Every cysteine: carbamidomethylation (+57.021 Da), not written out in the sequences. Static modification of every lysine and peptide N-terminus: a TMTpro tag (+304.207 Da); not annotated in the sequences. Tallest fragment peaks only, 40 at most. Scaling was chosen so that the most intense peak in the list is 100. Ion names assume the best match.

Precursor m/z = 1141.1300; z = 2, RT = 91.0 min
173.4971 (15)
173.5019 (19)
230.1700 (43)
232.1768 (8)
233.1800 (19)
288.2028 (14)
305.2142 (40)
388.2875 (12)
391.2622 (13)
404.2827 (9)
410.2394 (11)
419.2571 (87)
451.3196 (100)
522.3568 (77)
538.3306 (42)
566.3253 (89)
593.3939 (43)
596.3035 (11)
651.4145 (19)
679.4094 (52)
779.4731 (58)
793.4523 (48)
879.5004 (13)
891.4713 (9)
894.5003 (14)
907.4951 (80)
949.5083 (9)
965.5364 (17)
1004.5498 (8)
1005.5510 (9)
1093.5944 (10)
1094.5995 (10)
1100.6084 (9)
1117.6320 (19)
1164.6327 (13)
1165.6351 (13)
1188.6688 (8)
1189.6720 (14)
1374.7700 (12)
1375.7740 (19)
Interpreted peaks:
451.32: y1
522.36: y2
593.39: y3
779.47: y4
894.50: y5
965.54: y6
1093.59: y7
1164.63: y8
1374.77: y10
419.26: b1
566.33: b2
679.41: b3
793.45: b4
907.50: b5
1004.55: b6
1117.63: b7
1188.67: b8
1100.61: b7-NH3
391.26: a1
538.33: a2
651.41: a3
879.50: a5
410.24: int(PLAQ)
596.30: int(PLAQAD)
305.21: tag ion
1005.55: b6 iso1
1094.60: y7 iso1
1165.64: y8 iso1
1375.77: y10 iso1
Shortlist:
  NFINNPLAQADWAAK (very strong)
Molecular formula: C92[13C]14H163N23[15N]4O28
Cleavages seen: 14 of 14
Protein match: Myosin-9 (Myh9, A0A8J8XU90)
Location: 15-29
Taxon: Rattus norvegicus
Precursor neutral mass: 2280.245 Da
Order not fixed by the main ion series: none

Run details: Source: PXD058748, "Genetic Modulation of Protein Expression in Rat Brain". The material is from Rattus norvegicus. Sample conditions: material: whole brain. The proteins had been digested by trypsin. Instrument: Orbitrap Fusion (fragmentation by HCD).